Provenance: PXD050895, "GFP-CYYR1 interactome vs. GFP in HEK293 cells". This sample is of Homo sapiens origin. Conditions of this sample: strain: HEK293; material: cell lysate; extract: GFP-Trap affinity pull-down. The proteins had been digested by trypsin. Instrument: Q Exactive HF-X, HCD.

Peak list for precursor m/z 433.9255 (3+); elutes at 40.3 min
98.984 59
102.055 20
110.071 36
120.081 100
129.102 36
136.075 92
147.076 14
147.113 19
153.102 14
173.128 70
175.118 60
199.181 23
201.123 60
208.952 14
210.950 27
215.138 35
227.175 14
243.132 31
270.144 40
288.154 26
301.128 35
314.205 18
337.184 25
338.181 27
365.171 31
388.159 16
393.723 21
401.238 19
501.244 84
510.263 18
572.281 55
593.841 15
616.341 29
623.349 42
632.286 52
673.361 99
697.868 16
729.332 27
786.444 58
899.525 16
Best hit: LSSLIIGPSKER, probability 0.99
Mods: none
Formula: C57H102N16O18
Calculated mass: 1298.7558 Da
Intensity explained: 39%
Backbone bonds with an ion: 8 of 11
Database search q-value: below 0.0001
Measured neutral mass: 1298.755 Da
Stretches of unproven order: P8-E11
Identified fragments: y6+ = 673.361, a2+ = 173.128, y1+ = 175.118, b2+ = 201.123, y7+ = 786.444, b3-H2O+ = 270.144, y5+ = 616.341, b3+ = 288.154, y6++ = 337.184, y7++ = 393.723, E immonium = 102.055, b4+ = 401.238, int. SLI = 314.205, y8+ = 899.525, y11++ = 593.841
Likely co-fragmented peptide: YHSLAPMYYR/3 at m/z 434.21, with b2+ = 301.128, y2+ = 338.181, b3+ = 388.159, b4+ = 501.244, b5+ = 572.281, y4+ = 632.286, y5+ = 729.332